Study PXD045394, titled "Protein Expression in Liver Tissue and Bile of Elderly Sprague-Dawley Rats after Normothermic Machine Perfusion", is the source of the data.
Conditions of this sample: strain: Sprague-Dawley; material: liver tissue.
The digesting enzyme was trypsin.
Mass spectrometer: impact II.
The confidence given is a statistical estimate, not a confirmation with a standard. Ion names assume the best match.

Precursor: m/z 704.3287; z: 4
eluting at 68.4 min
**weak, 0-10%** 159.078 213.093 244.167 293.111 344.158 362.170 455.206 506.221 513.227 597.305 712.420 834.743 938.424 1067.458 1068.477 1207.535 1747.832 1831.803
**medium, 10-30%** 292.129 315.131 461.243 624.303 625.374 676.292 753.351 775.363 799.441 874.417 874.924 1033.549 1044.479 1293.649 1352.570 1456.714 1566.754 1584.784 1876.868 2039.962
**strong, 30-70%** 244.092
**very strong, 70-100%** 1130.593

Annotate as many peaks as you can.
244.167 (y2 +PK), 625.374 (y5 +PQR), 712.420 (y6 +S), 799.441 (y7 +S), 1033.549 (y9 +SF), 1130.593 (y10 +P), 1293.649 (y11 +Y), 1456.714 (y12 +Y), 1584.784 (y13 +Q), 1747.832 (y14 +Y), 874.417 (y14++), 1876.868 (y15 +E), 2039.962 (y16 +Y), 244.092 (b3 +DAG), 315.131 (b4 +A), 513.227 (b6 +PT), 676.292 (b7 +Y), 775.363 (b8 +V), 938.424 (b9 +Y), 1067.458 (b10 +E), 1566.754 (y13-H2O), 159.078 (a2), 292.129 (int. YQ), 293.111 (int. YE), 344.158 (int. PTY-H2O), 362.170 (int. PTY), 506.221 (int. PSFSS), 624.303 (int. PTYVY), 874.924 (y14++ isotope)

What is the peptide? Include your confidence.
1. DAGAPTYVYEYQYYPSFSSPQRPK [almost certain]

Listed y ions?
y2, y5, y6, y7, y9, y10, y11, y12, y13, y14, y15 and y16.